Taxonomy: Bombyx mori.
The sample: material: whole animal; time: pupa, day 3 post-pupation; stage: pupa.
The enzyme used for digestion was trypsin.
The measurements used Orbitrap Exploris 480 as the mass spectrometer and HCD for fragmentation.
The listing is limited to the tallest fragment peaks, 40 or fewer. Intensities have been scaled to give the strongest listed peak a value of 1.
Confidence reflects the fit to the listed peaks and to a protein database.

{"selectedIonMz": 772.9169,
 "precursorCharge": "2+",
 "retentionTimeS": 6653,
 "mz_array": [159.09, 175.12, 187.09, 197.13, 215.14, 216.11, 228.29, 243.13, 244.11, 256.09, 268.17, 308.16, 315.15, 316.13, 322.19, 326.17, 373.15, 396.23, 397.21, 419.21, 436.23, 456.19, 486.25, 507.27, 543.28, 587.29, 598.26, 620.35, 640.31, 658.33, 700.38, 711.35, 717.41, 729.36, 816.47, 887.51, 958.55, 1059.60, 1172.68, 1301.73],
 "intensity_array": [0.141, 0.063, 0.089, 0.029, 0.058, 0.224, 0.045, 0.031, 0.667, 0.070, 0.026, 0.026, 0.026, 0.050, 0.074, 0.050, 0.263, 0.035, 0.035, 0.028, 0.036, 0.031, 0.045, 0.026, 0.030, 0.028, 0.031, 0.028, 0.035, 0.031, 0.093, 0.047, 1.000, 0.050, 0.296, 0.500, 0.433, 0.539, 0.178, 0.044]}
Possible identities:
- GWELTAAVPLANFR [secure, 99%]
Chemical formula: C72H109N19O19 | Share of listed intensity explained: 91% | Backbone bonds with an ion: 12 of 13
Interpreted peaks: {"175.12": "y1", "322.19": "y2", "436.23": "y3", "507.27": "y4", "620.35": "y5", "717.41": "y6", "816.47": "y7", "887.51": "y8", "958.55": "y9", "1059.60": "y10", "1172.68": "y11", "1301.73": "y12", "244.11": "b2", "373.15": "b3", "587.29": "b5", "658.33": "b6", "729.36": "b7", "419.21": "y3-NH3", "700.38": "y6-NH3", "640.31": "b6-H2O", "711.35": "b7-H2O", "216.11": "a2", "197.13": "internal-VP", "215.14": "internal-LT", "243.13": "internal-EL", "268.17": "internal-AVP", "316.13": "internal-WE", "396.23": "internal-PLAN", "159.09": "immonium W"}